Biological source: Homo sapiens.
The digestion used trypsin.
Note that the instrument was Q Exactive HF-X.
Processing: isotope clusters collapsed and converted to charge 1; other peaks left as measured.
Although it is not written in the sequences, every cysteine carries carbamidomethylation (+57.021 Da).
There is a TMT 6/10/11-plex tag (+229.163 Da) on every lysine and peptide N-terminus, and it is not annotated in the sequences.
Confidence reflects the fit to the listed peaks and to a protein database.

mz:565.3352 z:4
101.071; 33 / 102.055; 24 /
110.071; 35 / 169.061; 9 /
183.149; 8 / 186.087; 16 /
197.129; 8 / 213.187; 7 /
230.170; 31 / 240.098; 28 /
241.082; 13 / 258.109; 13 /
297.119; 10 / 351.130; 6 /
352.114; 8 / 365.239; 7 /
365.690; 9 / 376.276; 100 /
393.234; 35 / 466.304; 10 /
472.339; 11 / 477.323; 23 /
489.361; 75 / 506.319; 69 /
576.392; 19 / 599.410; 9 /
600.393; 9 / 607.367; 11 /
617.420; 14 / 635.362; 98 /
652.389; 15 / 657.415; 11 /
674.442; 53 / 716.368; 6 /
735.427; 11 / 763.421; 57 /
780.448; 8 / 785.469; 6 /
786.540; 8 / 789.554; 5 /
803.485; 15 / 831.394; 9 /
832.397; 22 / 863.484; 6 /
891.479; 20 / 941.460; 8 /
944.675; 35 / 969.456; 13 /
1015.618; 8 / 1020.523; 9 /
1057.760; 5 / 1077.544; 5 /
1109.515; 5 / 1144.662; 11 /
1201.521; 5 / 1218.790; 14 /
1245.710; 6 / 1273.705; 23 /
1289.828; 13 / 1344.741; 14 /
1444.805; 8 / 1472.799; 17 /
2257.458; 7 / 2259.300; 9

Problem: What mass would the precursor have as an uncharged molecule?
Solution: 2257.312 Da; that is (m/z − 1.00728) times 4.

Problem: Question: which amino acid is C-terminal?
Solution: K, lysine.

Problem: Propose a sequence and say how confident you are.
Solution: GELEKEEAQPIVTK
Conf.: almost certain

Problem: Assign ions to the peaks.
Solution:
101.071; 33 [immonium Q] / 102.055; 24 [immonium E] /
110.071; 35 [none] / 169.061; 9 [none] /
183.149; 8 [none] / 186.087; 16 [none] /
197.129; 8 [none] / 213.187; 7 [none] /
230.170; 31 [intact tag] / 240.098; 28 [none] /
241.082; 13 [none] / 258.109; 13 [none] /
297.119; 10 [none] / 351.130; 6 [none] /
352.114; 8 [none] / 365.239; 7 [none] /
365.690; 9 [none] / 376.276; 100 [y1] /
393.234; 35 [none] / 466.304; 10 [none] /
472.339; 11 [none] / 477.323; 23 [y2] /
489.361; 75 [none] / 506.319; 69 [none] /
576.392; 19 [y3] / 599.410; 9 [none] /
600.393; 9 [none] / 607.367; 11 [none] /
617.420; 14 [none] / 635.362; 98 [none] /
652.389; 15 [none] / 657.415; 11 [none] /
674.442; 53 [none] / 716.368; 6 [none] /
735.427; 11 [none] / 763.421; 57 [none] /
780.448; 8 [none] / 785.469; 6 [none] /
786.540; 8 [none] / 789.554; 5 [none] /
803.485; 15 [none] / 831.394; 9 [none] /
832.397; 22 [none] / 863.484; 6 [none] /
891.479; 20 [none] / 941.460; 8 [none] /
944.675; 35 [none] / 969.456; 13 [none] /
1015.618; 8 [b5] / 1020.523; 9 [none] /
1057.760; 5 [none] / 1077.544; 5 [none] /
1109.515; 5 [none] / 1144.662; 11 [b6] /
1201.521; 5 [none] / 1218.790; 14 [none] /
1245.710; 6 [a7] / 1273.705; 23 [b7] /
1289.828; 13 [none] / 1344.741; 14 [b8] /
1444.805; 8 [a9] / 1472.799; 17 [b9] /
2257.458; 7 [none] / 2259.300; 9 [none]

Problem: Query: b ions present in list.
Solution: b5, b6, b7, b8 and b9.

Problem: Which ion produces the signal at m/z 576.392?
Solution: The peak at m/z 576.392 is the ion y3, which here means the last 3 residues (VTK), charge 1+.

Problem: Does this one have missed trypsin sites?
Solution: 1 found, after K5.